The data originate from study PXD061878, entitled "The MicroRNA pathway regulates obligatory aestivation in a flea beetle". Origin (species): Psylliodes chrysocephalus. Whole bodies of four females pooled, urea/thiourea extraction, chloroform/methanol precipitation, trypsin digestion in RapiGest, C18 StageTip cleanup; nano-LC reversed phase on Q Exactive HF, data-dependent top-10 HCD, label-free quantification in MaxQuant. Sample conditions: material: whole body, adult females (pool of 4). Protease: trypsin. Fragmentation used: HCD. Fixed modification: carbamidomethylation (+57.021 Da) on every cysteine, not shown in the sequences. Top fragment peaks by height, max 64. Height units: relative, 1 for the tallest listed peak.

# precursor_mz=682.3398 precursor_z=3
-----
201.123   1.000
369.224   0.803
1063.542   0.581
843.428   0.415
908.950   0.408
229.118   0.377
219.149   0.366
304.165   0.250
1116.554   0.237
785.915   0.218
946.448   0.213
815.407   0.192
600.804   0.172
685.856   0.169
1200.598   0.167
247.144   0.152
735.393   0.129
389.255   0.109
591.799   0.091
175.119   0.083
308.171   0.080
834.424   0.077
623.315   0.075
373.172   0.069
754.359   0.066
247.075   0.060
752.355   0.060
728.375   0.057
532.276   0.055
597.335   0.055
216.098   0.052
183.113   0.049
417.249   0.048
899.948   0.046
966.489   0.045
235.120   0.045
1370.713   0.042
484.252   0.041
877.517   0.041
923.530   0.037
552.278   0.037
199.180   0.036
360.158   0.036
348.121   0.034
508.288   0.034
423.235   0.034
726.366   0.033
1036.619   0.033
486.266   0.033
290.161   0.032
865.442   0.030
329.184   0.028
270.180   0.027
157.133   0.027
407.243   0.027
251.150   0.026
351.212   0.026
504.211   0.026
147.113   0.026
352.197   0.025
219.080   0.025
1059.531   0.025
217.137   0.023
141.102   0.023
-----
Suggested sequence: DLMDTVGIHPTIAEEFTR (98%)
Modified residues: none; Precursor error: +2.0 ppm; Share of listed intensity explained: 59%; Bonds covered: 13 of 17; From protein: thioredoxin-disulfide reductase (NADPH) (PSYICH_LOCUS8574, A0A9P0GGZ1); Location: 505-522
Labelled peaks:
- 201.123: a2
- 1063.542: y9
- 843.428: y15²⁺
- 908.950: y16²⁺
- 229.118: b2
- 785.915: y14²⁺
- 600.804: y10²⁺
- 685.856: y12²⁺
- 1200.598: y10
- 735.393: y13²⁺
- 591.799: y10-H2O²⁺
- 175.119: y1
- 308.171: GIH internal
- 834.424: y15-H2O²⁺
- 373.172: DTVG internal
- 247.075: MD internal
- 752.355: y6
- 532.276: y9²⁺
- 899.948: y16-H2O²⁺
- 966.489: y8
- 235.120: HP internal
- 1370.713: y12
- 552.278: y4
- 360.158: b3
- 348.121: MDT internal
- 423.235: y3
- 865.442: y7
- 270.180: VGI internal
- 407.243: VGIH internal
- 251.150: IH internal
- 219.080: MD-CO internal
Probably mixed in: FVGLMSMIDPPR, 2+, precursor 681.85. Ions: b2 247.144, b3 304.165, y3 369.224, b4 417.249, y4 484.252, y5 597.335, y6 728.375, y7 815.407, y8 946.448, y9 1059.531, y10 1116.554